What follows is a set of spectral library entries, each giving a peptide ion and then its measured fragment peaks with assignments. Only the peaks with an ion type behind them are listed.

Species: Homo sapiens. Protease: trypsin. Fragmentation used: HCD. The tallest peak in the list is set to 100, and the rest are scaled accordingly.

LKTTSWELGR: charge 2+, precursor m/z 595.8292
102.055 / 3 imm. E; 175.119 / 5 y1; 225.159 / 3 b2-NH3; 232.140 / 3 y2
242.185 / 33 b2; 343.234 / 7 b3; 345.222 / 9 y3; 474.264 / 5 y4
475.243 / 3 y8++; 530.284 / 3 y9-H2O++; 539.288 / 22 y9++; 586.825 / 10 prec-H2O++
660.343 / 10 y5; 747.375 / 18 y6; 848.422 / 31 y7; 931.463 / 16 y8-H2O
949.470 / 100 y8
Reliability: very strong

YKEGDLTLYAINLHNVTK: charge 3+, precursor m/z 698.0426
147.113 / 20 y1; 228.135 / 17 internal IN; 248.161 / 44 y2; 252.109 / 9 internal HN
275.139 / 16 b2-NH3; 292.165 / 42 b2; 302.098 / 16 internal EGD; 387.187 / 16 internal GDLT
421.210 / 31 b3; 461.272 / 43 y4; 505.293 / 20 y9++; 578.305 / 16 y10-NH3++
586.824 / 20 y10++; 598.330 / 63 y5; 643.687 / 21 y17+++; 644.018 / 29 y17+++ iso1
706.339 / 14 b6; 711.421 / 36 y6; 789.378 / 20 b7-H2O; 807.383 / 30 b7
825.460 / 100 y7; 836.450 / 23 y15++; 900.982 / 38 y16++; 902.458 / 9 b8-H2O
920.475 / 67 b8; 938.542 / 58 y8; 992.545 / 17 y9-NH3; 1009.579 / 95 y9
1083.525 / 16 b9; 1154.574 / 50 b10; 1172.644 / 74 y10; 1285.725 / 30 y11
1386.784 / 16 y12
Reliability: very strong